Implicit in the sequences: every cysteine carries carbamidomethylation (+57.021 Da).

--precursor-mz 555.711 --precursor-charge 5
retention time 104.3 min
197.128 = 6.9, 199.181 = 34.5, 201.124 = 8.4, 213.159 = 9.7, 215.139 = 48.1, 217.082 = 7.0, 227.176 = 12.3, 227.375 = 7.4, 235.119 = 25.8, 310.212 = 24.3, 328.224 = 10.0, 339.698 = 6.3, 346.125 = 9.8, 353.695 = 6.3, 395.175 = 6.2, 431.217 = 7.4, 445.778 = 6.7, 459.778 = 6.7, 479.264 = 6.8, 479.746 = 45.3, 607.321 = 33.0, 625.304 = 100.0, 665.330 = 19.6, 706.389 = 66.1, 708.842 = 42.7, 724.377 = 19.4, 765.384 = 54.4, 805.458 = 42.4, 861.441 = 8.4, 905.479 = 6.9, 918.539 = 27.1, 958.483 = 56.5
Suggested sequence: VLHEQVVLLTILSEELPHVPHSER
Match probability: 99%
Calculated mass: 2773.5127 Da
Bonds covered: 13 of 23
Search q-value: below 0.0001
Fragment annotation:
197.128 = 6.9 internal VP, 199.181 = 34.5 internal LL-CO, 201.124 = 8.4 internal LS, 213.159 = 9.7 b2, 215.139 = 48.1 internal LT, 217.082 = 7.0 internal SE, 227.176 = 12.3 internal LL, 227.375 = 7.4 unknown, 235.119 = 25.8 internal PH, 310.212 = 24.3 internal LLT-H2O, 328.224 = 10.0 internal LLT, 339.698 = 6.3 unknown, 346.125 = 9.8 internal SEE, 353.695 = 6.3 b6²⁺, 395.175 = 6.2 unknown, 431.217 = 7.4 y7²⁺, 445.778 = 6.7 unknown, 459.778 = 6.7 b8²⁺, 479.264 = 6.8 b4, 479.746 = 45.3 y8²⁺, 607.321 = 33.0 b5, 625.304 = 100.0 y5, 665.330 = 19.6 y11²⁺, 706.389 = 66.1 b6, 708.842 = 42.7 y12²⁺, 724.377 = 19.4 y6, 765.384 = 54.4 y13²⁺, 805.458 = 42.4 b7, 861.441 = 8.4 y7, 905.479 = 6.9 unknown, 918.539 = 27.1 b8, 958.483 = 56.5 y8

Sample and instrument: The biological source of the sample is Myxococcus xanthus DK 1622. The digestion used trypsin. Source instrument: Q Exactive.